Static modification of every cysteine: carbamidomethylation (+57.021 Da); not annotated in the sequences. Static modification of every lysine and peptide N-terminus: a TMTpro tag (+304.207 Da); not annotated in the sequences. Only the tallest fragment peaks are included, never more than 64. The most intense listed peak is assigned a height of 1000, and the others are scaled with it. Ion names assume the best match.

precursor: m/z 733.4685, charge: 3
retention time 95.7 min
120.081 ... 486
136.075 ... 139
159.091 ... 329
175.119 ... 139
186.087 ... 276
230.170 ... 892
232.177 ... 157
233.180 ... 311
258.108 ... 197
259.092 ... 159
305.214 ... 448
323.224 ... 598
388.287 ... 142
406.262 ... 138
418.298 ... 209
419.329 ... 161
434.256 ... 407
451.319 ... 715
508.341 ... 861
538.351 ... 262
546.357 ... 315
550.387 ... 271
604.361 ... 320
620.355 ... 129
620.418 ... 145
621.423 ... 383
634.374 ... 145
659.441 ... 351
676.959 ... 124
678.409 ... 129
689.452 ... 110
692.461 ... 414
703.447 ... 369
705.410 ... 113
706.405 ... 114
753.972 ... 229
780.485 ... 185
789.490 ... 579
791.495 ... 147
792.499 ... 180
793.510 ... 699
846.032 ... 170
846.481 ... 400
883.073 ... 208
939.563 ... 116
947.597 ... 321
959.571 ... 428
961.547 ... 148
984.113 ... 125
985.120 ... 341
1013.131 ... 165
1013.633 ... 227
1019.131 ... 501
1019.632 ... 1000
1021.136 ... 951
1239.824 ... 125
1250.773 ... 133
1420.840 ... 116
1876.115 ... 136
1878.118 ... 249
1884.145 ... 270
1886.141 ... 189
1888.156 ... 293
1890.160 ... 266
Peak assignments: no ion series assigned
Candidate: none found
Neutral mass: 2197.384 Da

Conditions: Organism: Homo sapiens. The enzyme used for digestion was trypsin. Acquisition: HCD on Orbitrap Exploris 480.